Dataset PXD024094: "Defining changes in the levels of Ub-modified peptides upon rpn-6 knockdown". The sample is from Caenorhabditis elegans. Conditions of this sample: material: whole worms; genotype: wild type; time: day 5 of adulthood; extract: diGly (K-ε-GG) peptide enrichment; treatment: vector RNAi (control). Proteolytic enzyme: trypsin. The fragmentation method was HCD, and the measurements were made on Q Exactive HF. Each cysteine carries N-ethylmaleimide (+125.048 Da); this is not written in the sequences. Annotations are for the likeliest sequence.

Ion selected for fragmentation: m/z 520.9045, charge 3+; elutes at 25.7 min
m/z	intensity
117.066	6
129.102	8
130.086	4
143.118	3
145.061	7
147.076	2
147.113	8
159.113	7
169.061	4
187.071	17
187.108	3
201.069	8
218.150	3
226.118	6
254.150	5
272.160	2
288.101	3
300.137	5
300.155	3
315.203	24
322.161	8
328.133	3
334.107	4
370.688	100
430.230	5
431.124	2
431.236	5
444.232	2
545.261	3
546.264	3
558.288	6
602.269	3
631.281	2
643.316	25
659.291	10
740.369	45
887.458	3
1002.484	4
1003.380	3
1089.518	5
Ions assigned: 147.11 is y1, 218.15 is y2, 315.20 is y3, 430.23 is y4, 558.29 is y5, 887.46 is y7, 444.23 is y7²⁺, 1002.48 is y8, 1089.52 is y9, 545.26 is y9²⁺, 659.29 is y10²⁺, 145.06 is b2, 129.10 is y1-H2O, 130.09 is y1-NH3, 226.12 is b3-H2O, 117.07 is a2, 431.12 is internal CSD
Assignment: GSVCSDSK(gg)QDPAK
Assignment confidence: confident, 99%
Runners-up: none
Theoretical neutral mass: 1559.6886 Da | Error: +2.0 ppm | Source protein: Elongation factor 1-alpha (eef-1A.1, P53013) | Position in protein: 323-335 | Protein's organism: Caenorhabditis elegans | Neutral mass: 1559.692 Da | Order taken from the database: G1-S2, S7-K8